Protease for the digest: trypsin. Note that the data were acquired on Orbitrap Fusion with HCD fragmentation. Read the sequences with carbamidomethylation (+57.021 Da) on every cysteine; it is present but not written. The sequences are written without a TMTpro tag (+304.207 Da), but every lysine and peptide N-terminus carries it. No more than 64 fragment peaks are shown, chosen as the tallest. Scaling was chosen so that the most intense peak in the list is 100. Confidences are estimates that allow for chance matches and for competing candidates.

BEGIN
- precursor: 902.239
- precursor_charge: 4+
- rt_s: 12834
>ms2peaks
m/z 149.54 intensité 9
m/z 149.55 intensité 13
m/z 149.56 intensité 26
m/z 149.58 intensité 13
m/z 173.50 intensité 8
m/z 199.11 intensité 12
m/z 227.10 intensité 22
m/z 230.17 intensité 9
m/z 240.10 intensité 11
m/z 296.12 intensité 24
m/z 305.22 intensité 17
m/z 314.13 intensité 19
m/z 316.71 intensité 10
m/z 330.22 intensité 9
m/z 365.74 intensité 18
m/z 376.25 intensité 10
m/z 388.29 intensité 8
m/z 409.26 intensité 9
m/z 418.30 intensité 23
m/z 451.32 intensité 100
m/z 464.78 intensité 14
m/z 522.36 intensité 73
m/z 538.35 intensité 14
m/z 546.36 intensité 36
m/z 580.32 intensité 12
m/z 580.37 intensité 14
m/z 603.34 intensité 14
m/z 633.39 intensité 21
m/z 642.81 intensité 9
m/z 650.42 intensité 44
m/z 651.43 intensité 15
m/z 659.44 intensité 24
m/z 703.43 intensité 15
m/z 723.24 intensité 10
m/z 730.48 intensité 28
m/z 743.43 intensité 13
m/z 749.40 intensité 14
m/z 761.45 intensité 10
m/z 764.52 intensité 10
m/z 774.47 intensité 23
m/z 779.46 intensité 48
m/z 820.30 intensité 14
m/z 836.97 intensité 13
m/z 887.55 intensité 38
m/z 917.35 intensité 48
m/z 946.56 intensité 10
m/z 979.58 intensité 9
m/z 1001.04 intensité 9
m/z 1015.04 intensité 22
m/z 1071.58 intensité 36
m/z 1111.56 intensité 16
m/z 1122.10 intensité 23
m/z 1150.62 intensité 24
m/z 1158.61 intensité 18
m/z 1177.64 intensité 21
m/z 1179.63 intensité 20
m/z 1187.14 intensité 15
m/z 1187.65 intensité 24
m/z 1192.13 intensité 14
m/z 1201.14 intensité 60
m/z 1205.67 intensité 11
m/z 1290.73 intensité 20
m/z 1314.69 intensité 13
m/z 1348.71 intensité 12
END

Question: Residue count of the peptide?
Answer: The peptide is 28 residues long.

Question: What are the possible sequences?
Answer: IQIASESSGIPERPCVLTGTPESIEQAK, secure, 99%

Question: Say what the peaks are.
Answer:
mz,ion
199.11,int(TP)
227.10,int(PE)
296.12,int(PES-H2O)
305.22,tag ion
314.13,int(PES)
418.30,b1+
451.32,y1+
522.36,y2+
546.36,b2+
603.34,y8++
633.39,y3-NH3+
650.42,y3+
659.44,b3+
730.48,b4+
761.45,y4-H2O+
779.46,y4+
836.97,b13++
946.56,b6+
979.58,y6+
1015.04,b16++
1071.58,b17++
1122.10,b18++
1150.62,b19++
1158.61,y18++
1177.64,b9+
1192.13,b20-H2O++
1201.14,b20++
1205.67,y8+
1290.73,b10+
1348.71,b23-H2O++

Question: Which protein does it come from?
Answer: Far upstream element (FUSE) binding protein 3 (Fubp3, Q3TIX6), residues 111 to 138.

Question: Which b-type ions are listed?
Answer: b1, b2, b3, b4, b6, b9, b10, b13, b16, b17, b18, b19 and b20.

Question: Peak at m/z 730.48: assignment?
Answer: For m/z 730.48, the assignment is b4+: the first 4 residues (IQIA), charge 1+.